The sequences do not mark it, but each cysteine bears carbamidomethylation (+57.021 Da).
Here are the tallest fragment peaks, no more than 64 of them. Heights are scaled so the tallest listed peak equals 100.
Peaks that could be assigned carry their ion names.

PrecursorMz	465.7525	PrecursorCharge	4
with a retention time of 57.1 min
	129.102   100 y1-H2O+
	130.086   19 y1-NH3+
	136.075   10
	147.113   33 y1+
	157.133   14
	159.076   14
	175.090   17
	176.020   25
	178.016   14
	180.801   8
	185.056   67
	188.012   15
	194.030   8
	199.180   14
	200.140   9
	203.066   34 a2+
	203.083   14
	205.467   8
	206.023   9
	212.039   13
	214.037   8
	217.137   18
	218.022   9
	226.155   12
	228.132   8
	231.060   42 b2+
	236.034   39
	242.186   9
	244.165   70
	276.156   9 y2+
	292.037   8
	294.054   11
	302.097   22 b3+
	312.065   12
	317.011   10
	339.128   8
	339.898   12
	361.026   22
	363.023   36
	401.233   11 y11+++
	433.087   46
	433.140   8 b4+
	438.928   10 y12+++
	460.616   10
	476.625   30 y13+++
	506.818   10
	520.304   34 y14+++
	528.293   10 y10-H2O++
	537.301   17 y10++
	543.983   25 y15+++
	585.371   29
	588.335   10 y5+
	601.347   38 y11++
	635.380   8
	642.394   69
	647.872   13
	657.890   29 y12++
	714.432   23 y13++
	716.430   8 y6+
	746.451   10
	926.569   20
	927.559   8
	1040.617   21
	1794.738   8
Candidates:
#1 DDAMLLKGKGDKAQIEK	almost certain, 99%
Modified residues: none; Chemical formula: C79H138N22O27S; Calculated monoisotopic mass: 1858.9822 Da; Error: -0.7 ppm; Intensity explained: 39%; Backbone bonds with an ion: 10 of 16; Source protein: 60 kDa heat shock protein, mitochondrial (HSPD1, P10809); Position in protein: 353-369; Organism: Homo sapiens; Measured neutral mass: 1858.981 Da; Stretches of unproven order: G8-D11, A13-I15

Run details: The study covers Homo sapiens and Mus musculus. Digest: trypsin. Measured on Q Exactive.